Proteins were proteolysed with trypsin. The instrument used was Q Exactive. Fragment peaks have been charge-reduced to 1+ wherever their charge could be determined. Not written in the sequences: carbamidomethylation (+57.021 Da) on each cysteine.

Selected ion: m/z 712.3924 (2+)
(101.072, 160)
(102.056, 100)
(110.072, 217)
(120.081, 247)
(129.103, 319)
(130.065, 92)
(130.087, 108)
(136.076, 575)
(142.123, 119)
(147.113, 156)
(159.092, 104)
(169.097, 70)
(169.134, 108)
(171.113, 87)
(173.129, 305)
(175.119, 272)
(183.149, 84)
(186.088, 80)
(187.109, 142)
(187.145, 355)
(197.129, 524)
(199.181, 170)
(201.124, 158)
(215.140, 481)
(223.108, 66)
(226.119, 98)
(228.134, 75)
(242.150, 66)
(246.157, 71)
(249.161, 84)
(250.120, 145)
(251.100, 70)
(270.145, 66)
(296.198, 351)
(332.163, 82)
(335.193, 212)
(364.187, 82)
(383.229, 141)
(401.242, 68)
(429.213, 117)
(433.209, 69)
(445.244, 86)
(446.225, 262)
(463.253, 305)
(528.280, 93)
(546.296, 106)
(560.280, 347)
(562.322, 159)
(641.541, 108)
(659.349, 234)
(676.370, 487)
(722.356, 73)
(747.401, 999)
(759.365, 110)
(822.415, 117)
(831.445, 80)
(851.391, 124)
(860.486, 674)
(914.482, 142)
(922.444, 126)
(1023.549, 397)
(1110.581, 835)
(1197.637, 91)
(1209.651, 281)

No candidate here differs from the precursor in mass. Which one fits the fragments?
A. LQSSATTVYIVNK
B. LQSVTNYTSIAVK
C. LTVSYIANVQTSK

C = LTVSYIANVQTSK. Matching b and y ions: 2 for A, 2 for B and 12 for C.

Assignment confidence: 0.99
Assigned peaks: immonium Q 101.07; y1-H2O 129.10; y1-NH3 130.09; immonium Y 136.08; y1 147.11; int. VS-H2O 169.10; int. TV-CO 173.13; int. AN 186.09; int. VS 187.11; a2 187.15; b2-H2O 197.13; int. TV 201.12; b2 215.14; int. VQ 228.13; b3-H2O 296.20; y3 335.19; int. SYI 364.19; b4-H2O 383.23; b4 401.24; y4-H2O 445.24; y4-NH3 446.23; y4 463.25; b5-H2O 546.30; y5 562.32; y6 676.37; y7 747.40; y8 860.49; y9 1023.55; y10 1110.58; y11 1209.65